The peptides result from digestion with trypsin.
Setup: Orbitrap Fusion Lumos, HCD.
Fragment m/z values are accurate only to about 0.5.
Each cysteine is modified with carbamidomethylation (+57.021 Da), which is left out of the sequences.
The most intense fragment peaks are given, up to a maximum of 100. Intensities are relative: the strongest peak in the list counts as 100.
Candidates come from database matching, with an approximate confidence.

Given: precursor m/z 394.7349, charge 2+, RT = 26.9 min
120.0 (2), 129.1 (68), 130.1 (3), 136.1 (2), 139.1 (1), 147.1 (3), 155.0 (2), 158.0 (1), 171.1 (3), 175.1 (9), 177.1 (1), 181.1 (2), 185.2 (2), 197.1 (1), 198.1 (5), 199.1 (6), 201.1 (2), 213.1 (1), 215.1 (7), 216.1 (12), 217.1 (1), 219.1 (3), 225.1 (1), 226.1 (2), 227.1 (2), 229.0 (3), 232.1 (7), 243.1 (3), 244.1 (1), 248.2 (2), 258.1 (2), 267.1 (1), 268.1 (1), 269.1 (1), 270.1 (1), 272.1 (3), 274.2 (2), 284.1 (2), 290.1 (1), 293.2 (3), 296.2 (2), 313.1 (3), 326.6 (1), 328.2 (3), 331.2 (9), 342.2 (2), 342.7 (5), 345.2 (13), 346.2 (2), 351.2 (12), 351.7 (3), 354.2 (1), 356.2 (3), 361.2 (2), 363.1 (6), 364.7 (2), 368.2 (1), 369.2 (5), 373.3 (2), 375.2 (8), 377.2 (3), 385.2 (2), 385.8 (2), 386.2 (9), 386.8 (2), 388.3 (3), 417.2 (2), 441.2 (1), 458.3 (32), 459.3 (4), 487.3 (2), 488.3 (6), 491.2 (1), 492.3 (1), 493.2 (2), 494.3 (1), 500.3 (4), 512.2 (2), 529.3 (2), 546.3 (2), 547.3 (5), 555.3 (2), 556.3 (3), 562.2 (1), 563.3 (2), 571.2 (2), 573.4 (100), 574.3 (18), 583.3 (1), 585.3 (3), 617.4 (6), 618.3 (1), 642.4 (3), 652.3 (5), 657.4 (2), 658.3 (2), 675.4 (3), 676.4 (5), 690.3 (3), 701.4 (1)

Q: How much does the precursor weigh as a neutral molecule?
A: Take the m/z, subtract 1.00728, multiply what remains by 2, and you get 787.455 Da.

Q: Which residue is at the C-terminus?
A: R = arginine.

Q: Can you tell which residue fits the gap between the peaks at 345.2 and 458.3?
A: Gap: 113.1 | Match: leucine or isoleucine (L/I) | Residue mass: 113.1

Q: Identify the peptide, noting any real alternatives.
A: SKDLLGR
Conf.: probable, 90%

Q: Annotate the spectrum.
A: 175.1 (y(1)); 198.1 (b(2)-H2O); 199.1 (b(2)-NH3); 215.1 (y(2)-NH3); 216.1 (b(2)); 232.1 (y(2)); 313.1 (b(3)-H2O); 328.2 (y(3)-NH3); 331.2 (b(3)); 345.2 (y(3)); 351.2 (y(6)(2+)); 458.3 (y(4)); 459.3 (y(4)+i); 556.3 (y(5)-NH3); 573.4 (y(5)); 574.3 (y(5)+i)